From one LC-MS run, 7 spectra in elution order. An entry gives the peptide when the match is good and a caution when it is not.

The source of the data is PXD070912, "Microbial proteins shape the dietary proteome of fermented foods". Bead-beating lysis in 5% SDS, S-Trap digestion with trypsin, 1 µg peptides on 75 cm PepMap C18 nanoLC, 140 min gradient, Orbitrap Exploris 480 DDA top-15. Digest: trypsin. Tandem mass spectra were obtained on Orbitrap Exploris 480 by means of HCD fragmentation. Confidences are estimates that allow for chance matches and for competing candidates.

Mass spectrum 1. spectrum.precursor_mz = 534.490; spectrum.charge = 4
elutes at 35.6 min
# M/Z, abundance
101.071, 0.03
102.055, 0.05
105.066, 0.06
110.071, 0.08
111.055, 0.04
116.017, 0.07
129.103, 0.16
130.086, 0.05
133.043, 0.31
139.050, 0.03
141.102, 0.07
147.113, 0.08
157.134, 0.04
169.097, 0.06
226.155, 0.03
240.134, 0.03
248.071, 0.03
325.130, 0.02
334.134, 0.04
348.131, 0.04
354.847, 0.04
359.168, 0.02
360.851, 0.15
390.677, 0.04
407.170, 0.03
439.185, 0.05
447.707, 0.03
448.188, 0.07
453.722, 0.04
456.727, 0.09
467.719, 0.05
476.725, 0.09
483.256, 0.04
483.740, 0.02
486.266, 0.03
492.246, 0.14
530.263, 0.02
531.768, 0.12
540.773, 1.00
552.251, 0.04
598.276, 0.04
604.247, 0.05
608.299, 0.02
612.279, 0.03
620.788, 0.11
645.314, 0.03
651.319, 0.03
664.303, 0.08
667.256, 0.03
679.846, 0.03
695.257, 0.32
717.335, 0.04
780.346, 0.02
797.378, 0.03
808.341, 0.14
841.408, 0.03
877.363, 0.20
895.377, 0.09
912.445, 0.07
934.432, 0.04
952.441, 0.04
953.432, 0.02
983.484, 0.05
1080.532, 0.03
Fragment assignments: y1 +K = 147.113, y5 = 598.276, y7 +SR = 841.408, y8 +A = 912.445, y8++ = 456.727, y9 +A = 983.484, y9++ = 492.246, y10 +P = 1080.532, y10++ = 540.773, y10+++ = 360.851, y11++ +C[+57.0215] = 620.788, y12++ +S = 664.303, b4 = 407.170, b6 +QC[+57.0215] = 695.257, b6++ = 348.131, b7 +L = 808.341, b8 +S = 895.377, b8++ = 448.188, y1-H2O = 129.103, y1-NH3 = 130.086, y10-H2O++ = 531.768, y11-NH3++ = 612.279, b8-H2O = 877.363, b8-H2O++ = 439.185, a7 = 780.346, int(PA-CO) = 141.102, int(PA) = 169.097, int(PAA) = 240.134, int(SC[+57.0215]) = 248.071, imm Q = 101.071, imm H = 110.071, imm C(cam) = 133.043
Best match: AN[-17.0265]THQC[+57.0215]LSC[+57.0215]PAASRPGC[+57.0215]HK
Estimated confidence: low, 60%
Competing matches: ANTHQ[-17.0265]C[+57.0215]LSC[+57.0215]PAASRPGC[+57.0215]HK, very low, 10%
Too few site-determining ions to place the modification firmly.
Precursor neutral mass: 2133.931 Da

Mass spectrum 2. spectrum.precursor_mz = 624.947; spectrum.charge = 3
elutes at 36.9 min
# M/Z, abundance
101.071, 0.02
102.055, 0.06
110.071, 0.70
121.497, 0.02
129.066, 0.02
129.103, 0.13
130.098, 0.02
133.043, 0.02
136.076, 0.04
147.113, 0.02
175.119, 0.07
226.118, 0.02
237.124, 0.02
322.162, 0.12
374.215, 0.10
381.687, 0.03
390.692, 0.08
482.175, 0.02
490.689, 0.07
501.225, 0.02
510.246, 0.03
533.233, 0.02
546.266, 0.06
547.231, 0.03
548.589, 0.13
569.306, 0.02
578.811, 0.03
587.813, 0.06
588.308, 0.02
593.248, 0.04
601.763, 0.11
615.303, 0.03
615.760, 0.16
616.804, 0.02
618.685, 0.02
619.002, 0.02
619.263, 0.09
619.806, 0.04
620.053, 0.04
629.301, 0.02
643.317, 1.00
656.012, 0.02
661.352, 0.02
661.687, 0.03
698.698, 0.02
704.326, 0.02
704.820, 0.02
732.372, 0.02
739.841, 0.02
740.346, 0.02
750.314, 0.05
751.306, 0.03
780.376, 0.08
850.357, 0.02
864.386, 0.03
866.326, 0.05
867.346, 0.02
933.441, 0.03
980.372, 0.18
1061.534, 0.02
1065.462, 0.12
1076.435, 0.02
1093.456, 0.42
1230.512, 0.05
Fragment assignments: y1 +R = 175.119, y3 +AQ = 374.215, y5 +GD = 546.266, y6 +P = 643.317, y6++ = 322.162, y7 +H = 780.376, y7++ = 390.692, y11++ = 629.301, y13+++ +RD = 510.246, y14+++ +D = 548.589, b7 = 866.326, b8 +N = 980.372, b8++ = 490.689, b9 +L = 1093.456, b9++ = 547.231, b10 +H = 1230.512, b10++ = 615.760, b13++ +PGD = 750.314, y7-H2O++ = 381.687, b8-NH3++ = 482.175, b9-NH3 = 1076.435, a9 = 1065.462, imm Q = 101.071, imm H = 110.071, imm Y = 136.076
Best match: NDDRDSYNLHPGDAQR
Estimated confidence: very high, 99%
Competing matches: -
Matched intensity: 75%; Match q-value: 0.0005; Precursor neutral mass: 1871.819 Da; Stretches of unproven order: N1-D2, R4-D5, S6-Y7, G12-D13, A14-Q15

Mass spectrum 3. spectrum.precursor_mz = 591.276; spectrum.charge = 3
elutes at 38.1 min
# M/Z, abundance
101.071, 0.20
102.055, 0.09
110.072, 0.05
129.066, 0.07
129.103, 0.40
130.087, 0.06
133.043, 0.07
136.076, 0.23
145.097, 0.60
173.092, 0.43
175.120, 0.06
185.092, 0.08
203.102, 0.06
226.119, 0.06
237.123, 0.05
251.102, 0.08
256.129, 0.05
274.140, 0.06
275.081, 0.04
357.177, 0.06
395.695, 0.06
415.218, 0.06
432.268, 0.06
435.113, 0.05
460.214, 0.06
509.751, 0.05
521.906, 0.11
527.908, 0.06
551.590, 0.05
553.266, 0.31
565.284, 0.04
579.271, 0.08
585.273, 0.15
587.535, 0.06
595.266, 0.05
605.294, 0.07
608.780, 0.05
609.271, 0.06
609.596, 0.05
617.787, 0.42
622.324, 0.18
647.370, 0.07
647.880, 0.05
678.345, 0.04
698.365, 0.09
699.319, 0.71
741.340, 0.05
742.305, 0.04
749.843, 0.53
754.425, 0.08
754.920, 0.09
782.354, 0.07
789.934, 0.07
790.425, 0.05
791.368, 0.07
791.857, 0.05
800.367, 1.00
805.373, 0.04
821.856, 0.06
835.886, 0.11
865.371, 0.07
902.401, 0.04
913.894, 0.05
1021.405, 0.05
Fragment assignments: y1 +R = 175.120, y3 +RT = 432.268, y7++ = 395.695, y8++ +E = 460.214, y9++ +V = 509.751, y10++ +S = 553.266, y11++ +E = 617.787, y12++ +Y = 699.319, y13++ +T = 749.843, y14++ +T = 800.367, y15++ +A = 835.886, b2 +TA = 173.092, b3 +T = 274.140, y8-NH3 = 902.401, y11-H2O++ = 608.780, y11-NH3++ = 609.271, y14-H2O++ = 791.368, y14-NH3++ = 791.857, b3-H2O = 256.129, b4-H2O = 357.177, a2 = 145.097, prec-H2O+++ = 585.273, int(TT-H2O) = 185.092, int(TT) = 203.102, imm E = 102.055, imm Y = 136.076
Best match: TATTYESVEGGEN[+0.9840]RTR
Estimated confidence: high, 95%
Competing matches: -
Matched intensity: 65%; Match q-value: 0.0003; Precursor neutral mass: 1770.806 Da; Stretches of unproven order: G10-N13, R14-T15

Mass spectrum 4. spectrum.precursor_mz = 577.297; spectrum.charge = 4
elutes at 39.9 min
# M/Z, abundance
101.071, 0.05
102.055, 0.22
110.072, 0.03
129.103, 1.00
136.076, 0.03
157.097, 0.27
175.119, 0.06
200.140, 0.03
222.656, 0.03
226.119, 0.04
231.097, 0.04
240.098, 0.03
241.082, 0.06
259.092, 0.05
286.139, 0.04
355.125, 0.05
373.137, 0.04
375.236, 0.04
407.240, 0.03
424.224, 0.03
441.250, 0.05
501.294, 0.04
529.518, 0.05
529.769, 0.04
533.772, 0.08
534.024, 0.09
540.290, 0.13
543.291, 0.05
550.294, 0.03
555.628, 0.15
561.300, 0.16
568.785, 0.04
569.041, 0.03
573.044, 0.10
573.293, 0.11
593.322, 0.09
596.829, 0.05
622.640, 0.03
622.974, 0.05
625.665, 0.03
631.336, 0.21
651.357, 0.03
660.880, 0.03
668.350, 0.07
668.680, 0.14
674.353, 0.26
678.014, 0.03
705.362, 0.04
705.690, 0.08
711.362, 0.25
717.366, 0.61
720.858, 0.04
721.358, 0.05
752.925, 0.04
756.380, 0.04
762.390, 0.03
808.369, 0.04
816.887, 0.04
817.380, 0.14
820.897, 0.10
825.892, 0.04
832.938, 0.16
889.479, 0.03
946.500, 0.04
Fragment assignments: y1 +R = 175.119, y3 +TV = 375.236, y5 +GE = 561.300, y13++ = 720.858, y14++ +A = 756.380, y15++ +E = 820.897, y17+++ +PQ = 622.640, b3++ +KPS = 157.097, b4 +Q = 441.250, b15++ = 816.887, y5-H2O = 543.291, b4-NH3 = 424.224, b15-NH3++ = 808.369, imm Q = 101.071, imm E = 102.055, y17+++ isotope = 622.974, y13++ isotope = 721.358
Best match: KPSQPQEAEERPS[-18.0106]EGIGETVR
Estimated confidence: very low, 15%
Competing matches: KPSQPQEAE[-18.0106]ERPSEGIGETVR, very low, 5%; KPSQPQEAEE[-18.0106]RPSEGIGETVR, very low, 5%; KPSQPQEAEERPSE[-18.0106]GIGETVR, very low, 5%
Too few site-determining ions to place the modification firmly.
Precursor neutral mass: 2305.159 Da

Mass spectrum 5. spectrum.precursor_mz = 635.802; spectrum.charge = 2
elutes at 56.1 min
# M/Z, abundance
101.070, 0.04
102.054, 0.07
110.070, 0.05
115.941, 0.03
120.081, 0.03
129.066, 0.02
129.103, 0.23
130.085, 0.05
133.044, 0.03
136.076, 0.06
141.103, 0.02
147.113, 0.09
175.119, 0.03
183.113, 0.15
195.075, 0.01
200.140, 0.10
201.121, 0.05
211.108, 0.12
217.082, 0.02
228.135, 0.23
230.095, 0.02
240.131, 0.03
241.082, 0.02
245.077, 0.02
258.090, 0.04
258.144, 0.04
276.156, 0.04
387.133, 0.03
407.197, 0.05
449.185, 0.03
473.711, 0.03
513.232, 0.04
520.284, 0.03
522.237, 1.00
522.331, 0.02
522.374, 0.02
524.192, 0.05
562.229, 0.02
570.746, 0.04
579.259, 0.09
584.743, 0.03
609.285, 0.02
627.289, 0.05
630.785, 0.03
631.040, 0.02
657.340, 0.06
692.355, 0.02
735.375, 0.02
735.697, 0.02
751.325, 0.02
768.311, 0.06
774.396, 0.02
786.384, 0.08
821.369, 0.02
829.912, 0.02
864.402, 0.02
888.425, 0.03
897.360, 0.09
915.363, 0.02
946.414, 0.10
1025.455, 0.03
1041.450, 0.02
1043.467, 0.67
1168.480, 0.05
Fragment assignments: y1 +K = 147.113, y2 +E = 276.156, y3 +M = 407.197, y4 +I = 520.284, y5 +H = 657.340, y6 +E = 786.384, y7 +C[+57.0215] = 946.414, y7++ = 473.711, y8 +P = 1043.467, y8++ = 522.237, y9++ +N = 579.259, b2 +LN = 228.135, b6 = 751.325, b7 +I = 864.402, y1-H2O = 129.103, y1-NH3 = 130.085, y2-H2O = 258.144, y8-H2O = 1025.455, y8-H2O++ = 513.232, y9-NH3++ = 570.746, b2-NH3 = 211.108, a2 = 200.140, prec-NH3++ = 627.289, int(PC[+57.0215]-CO) = 230.095, int(PC[+57.0215]) = 258.090, int(PC[+57.0215]E) = 387.133, int(PC[+57.0215]EH) = 524.192, imm E = 102.054, imm H = 110.070, imm C(cam) = 133.044
Best match: LNPC[+57.0215]EHIMEK
Estimated confidence: very high, 99%
Competing matches: -
Matched intensity: 76%; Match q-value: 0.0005; Precursor neutral mass: 1269.589 Da; Stretches of unproven order: none

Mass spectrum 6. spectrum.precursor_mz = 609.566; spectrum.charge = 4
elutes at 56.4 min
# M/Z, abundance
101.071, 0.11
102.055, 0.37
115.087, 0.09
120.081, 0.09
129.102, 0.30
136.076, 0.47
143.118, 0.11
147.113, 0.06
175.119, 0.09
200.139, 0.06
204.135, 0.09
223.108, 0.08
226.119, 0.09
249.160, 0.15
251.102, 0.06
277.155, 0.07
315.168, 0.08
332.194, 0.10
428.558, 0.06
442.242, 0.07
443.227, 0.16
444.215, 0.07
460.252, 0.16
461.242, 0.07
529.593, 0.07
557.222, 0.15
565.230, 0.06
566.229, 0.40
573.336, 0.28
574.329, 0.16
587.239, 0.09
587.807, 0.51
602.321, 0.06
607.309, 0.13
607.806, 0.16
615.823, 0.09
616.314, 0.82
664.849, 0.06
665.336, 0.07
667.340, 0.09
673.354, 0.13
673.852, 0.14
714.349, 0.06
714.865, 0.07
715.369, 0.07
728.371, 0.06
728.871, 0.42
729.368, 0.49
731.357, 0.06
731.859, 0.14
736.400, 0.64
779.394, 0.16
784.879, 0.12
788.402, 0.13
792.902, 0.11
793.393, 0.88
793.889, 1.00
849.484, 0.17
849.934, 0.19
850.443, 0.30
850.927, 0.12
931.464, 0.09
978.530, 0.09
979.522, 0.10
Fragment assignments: y1 +K = 147.113, y2 +G = 204.135, y3 +Q = 332.194, y4 +Q = 460.252, y5 +I = 573.336, y6 +Y = 736.400, y7 +I = 849.484, y8 +E = 978.530, y10++ +PQ = 602.321, b10++ = 587.807, b11++ +G = 616.314, b13++ +PQ = 728.871, b14++ +E = 793.393, b15++ +I = 849.934, b16++ +Y = 931.464, y1-H2O = 129.102, y3-NH3 = 315.168, y4-H2O = 442.242, y4-NH3 = 443.227, y13-H2O++ = 729.368, b11-H2O++ = 607.309, b11-NH3++ = 607.806, b14-NH3++ = 784.879, int(SY-CO) = 223.108, int(PQ) = 226.119, int(IY-CO) = 249.160, int(SY) = 251.102, int(IY) = 277.155, imm Q = 101.071, imm E = 102.055, imm Y = 136.076, b14++ isotope = 793.889, b15++ isotope = 850.443
Best match: N[+0.9840]ALRRPSYTNGPQEIYIQQGK via the M+1 peak
Estimated confidence: high, 90%
Competing matches: -
Matched intensity: 73%; Precursor neutral mass: 2434.235 Da (M+1 peak); Stretches of unproven order: N1-N10, P12-Q13

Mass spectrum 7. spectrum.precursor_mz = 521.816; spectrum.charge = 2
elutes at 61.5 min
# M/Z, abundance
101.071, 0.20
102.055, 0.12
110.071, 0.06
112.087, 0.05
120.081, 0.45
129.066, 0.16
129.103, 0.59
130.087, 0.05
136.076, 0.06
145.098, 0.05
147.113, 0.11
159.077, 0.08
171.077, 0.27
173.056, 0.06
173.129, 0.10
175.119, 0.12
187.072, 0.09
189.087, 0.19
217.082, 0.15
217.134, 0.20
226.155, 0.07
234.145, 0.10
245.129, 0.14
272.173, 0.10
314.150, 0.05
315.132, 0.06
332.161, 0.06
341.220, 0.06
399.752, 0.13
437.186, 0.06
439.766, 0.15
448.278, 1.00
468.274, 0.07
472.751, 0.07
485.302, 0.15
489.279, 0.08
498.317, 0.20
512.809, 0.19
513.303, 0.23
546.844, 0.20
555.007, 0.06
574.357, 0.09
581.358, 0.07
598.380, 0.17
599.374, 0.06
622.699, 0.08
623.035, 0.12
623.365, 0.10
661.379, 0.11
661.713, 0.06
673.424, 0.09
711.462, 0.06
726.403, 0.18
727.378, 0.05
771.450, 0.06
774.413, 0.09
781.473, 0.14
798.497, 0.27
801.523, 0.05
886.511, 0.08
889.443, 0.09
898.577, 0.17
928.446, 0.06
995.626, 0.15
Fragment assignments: y1 +R = 175.119, y2 +P = 272.173, y5 +IGR = 598.380, y6 +I = 711.462, y7 +S = 798.497, y7++ = 399.752, y8++ +P = 448.278, b2 +FP = 245.129, b3 +S = 332.161, b7 = 771.450, y4-NH3 = 468.274, y5-NH3 = 581.358, y7-NH3 = 781.473, y8-NH3++ = 439.766, b3-H2O = 314.150, a2 = 217.134, prec-H2O++ = 512.809, prec-NH3++ = 513.303, imm R-NH3 = 112.087, imm F = 120.081
Best match: FPSIIGRPR
Estimated confidence: very high, 99%
Competing matches: -
Matched intensity: 42%; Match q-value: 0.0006; Precursor neutral mass: 1041.617 Da; Stretches of unproven order: I5-R7